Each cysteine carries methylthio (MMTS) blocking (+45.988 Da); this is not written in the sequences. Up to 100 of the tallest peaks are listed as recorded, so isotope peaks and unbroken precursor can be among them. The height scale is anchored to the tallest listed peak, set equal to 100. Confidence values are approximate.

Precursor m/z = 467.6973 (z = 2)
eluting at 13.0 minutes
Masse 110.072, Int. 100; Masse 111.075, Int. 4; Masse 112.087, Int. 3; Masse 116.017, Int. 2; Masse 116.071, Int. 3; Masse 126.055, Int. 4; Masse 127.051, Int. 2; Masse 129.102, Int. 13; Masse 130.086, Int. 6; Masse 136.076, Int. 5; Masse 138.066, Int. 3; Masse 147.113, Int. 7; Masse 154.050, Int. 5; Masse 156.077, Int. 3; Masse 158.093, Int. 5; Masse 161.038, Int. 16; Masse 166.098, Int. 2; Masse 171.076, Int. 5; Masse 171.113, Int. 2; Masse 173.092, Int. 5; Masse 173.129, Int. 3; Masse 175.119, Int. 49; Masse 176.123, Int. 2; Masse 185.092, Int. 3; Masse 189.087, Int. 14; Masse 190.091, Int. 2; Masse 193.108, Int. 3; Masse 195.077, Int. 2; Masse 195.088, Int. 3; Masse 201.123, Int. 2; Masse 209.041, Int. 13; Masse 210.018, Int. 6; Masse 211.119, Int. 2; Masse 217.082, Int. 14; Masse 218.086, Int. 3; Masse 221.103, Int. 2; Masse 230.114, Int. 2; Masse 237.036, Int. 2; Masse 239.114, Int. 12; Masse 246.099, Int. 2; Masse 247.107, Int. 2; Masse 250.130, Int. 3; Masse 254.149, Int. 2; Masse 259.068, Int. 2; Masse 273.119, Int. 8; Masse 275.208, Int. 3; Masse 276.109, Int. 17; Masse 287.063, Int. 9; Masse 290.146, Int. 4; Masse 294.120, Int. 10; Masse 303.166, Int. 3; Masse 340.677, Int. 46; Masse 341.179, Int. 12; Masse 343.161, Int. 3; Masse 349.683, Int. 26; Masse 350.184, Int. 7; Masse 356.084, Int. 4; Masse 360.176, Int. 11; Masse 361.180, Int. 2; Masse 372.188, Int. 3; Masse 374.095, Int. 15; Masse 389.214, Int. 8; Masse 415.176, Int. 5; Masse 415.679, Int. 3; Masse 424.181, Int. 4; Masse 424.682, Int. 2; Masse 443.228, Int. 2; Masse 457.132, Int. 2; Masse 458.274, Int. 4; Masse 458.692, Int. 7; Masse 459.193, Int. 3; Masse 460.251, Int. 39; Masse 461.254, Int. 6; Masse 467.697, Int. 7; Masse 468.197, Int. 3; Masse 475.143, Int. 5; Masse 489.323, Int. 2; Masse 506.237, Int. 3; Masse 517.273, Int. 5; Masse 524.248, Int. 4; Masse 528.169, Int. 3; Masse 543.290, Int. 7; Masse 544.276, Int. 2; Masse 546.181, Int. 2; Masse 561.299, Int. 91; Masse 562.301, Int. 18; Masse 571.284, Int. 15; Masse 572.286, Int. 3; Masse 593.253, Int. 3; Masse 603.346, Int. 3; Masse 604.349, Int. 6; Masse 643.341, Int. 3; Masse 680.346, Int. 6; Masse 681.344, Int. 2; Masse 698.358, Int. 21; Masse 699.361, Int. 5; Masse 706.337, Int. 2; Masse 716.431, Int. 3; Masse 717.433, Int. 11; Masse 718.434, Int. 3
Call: SCHTAVDR (99%)
Modifications: only the fixed ones
Precursor error: +0.4 ppm
Share of listed intensity explained: 69%
Bonds covered: 7 of 7
Measured neutral mass: 933.380 Da
Stretches of unproven order: none
Peak identities: imm(H) 110.072, y5 561.299, y1 175.119, y6-H2O++ 340.677, y4 460.251, y6++ 349.683, y6 698.358, y5 isotope 562.301, b3 374.095, a2 209.041, y6-H2O++ isotope 341.179, internal HT 239.114, internal CH 287.063, y2-NH3 273.119, y3 389.214, parent-H2O++ 458.692, y6++ isotope 350.184, y5-H2O 543.290, parent++ 467.697, y4 isotope 461.254, y6-H2O 680.346, y7-H2O++ 415.176, y1-NH3 158.093, b4 475.143, y6 isotope 699.361, internal TA 173.092, y2 290.146, b3-H2O 356.084, y7++ 424.181, imm(H) isotope 111.075, imm(R-NH3) 112.087, y7-H2O++ isotope 415.679, y3-NH3 372.188, parent++ isotope 468.197, parent-H2O++ isotope 459.193, b5-H2O 528.169, b2 237.036, internal HT-CO 211.119, b5 546.181, b4-H2O 457.132, y5-NH3 544.276, internal AV 171.113, y4-NH3 443.228, internal CH-CO 259.068, y6-H2O isotope 681.344, internal HT-H2O 221.103, y7++ isotope 424.682, y1 isotope 176.123

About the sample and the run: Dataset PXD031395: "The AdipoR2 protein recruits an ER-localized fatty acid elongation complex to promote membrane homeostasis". Species listed for the study: Caenorhabditis elegans and Homo sapiens. The sample: strain: HEK293; material: cells; genotype: HA::AdipoR2 stable expression; extract: anti-HA immunoprecipitate; method: Q Exactive HF, HCD. The digesting enzyme was trypsin. Frag. method: HCD.